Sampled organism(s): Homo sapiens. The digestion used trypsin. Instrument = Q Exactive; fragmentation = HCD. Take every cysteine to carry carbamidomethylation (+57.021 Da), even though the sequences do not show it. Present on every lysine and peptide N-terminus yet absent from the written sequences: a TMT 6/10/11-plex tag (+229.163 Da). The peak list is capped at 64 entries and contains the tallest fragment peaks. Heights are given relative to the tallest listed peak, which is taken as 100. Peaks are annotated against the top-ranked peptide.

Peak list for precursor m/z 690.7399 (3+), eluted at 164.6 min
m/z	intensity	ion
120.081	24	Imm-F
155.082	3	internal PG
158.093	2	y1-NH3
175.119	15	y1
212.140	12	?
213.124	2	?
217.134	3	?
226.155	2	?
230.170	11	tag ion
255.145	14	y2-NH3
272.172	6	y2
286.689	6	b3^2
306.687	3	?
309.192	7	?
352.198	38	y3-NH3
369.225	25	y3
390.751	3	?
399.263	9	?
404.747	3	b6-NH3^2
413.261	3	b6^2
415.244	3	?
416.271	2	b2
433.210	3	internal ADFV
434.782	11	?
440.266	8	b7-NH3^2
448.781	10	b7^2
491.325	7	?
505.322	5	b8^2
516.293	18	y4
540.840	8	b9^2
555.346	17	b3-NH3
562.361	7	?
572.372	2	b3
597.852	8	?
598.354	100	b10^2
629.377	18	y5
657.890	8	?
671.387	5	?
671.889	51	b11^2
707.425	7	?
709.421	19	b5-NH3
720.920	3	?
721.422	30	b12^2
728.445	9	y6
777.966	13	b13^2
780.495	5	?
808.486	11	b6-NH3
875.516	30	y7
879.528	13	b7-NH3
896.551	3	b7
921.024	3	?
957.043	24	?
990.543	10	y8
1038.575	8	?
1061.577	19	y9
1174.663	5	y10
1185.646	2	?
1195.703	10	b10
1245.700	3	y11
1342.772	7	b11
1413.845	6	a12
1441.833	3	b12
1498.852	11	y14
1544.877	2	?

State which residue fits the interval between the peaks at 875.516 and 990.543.
The distance between the peaks is 115.027, which fits the residue mass of aspartate (D), 115.027.

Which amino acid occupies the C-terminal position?
Residue: arginine (R).

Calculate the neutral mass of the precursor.
2069.198 Da; that is (m/z − 1.00728) times 3.

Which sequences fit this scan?
SVRPGVAIADFVIFPPR, almost certain

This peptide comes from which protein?
Homogentisate 1,2-dioxygenase (HGD, Q93099), residues 305 to 321.

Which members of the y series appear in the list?
y1, y2, y3, y4, y5, y6, y7, y8, y9, y10, y11 and y14.

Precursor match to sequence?
Referenced to the computed m/z of 690.7402, the error is -0.5 ppm.